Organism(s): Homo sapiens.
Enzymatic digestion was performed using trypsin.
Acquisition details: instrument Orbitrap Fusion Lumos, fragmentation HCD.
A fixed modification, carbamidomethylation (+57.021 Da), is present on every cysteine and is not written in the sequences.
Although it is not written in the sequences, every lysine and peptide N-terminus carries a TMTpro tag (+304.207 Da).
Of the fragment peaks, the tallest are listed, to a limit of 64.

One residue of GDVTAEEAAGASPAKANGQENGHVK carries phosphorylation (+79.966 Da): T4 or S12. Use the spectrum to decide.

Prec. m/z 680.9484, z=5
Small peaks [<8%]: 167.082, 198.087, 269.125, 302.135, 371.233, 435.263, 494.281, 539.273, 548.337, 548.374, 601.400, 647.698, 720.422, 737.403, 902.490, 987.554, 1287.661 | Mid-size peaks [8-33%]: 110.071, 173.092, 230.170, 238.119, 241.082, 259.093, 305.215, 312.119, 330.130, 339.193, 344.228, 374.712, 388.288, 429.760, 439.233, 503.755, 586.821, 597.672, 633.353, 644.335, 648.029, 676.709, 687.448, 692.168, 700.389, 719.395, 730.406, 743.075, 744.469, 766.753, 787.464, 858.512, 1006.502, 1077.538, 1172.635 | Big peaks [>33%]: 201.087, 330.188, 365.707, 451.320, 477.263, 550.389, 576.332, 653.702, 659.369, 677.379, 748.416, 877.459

site: S12 | peptide: GDVTAEEAAGAS[+79.9663]PAKANGQENGHVK. Looking at b4 at 677.379, b5 at 748.416 and b6 at 877.459, the match is with S12, not with T4.

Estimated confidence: 90%
Labelled peaks: 110.071 [immonium H]; 173.092 [int TA]; 201.087 [int AE]; 241.082 [int EE-H2O]; 259.093 [int EE]; 302.135 [int TAE]; 305.215 [tag ion]; 312.119 [int AEE-H2O]; 330.130 [int AEE]; 344.228 [y3^2]; 429.760 [y5^2]; 451.320 [y1]; 477.263 [b2]; 494.281 [y6^2]; 548.337 [a3]; 550.389 [y2]; 576.332 [b3]; 586.821 [y8^2]; 601.400 [int PAK]; 659.369 [b4-H2O]; 677.379 [b4]; 687.448 [y3]; 720.422 [a5]; 730.406 [b5-H2O]; 744.469 [y4]; 748.416 [b5]; 858.512 [y5]; 877.459 [b6]; 987.554 [y6]; 1006.502 [b7]; 1077.538 [b8]; 1172.635 [y8]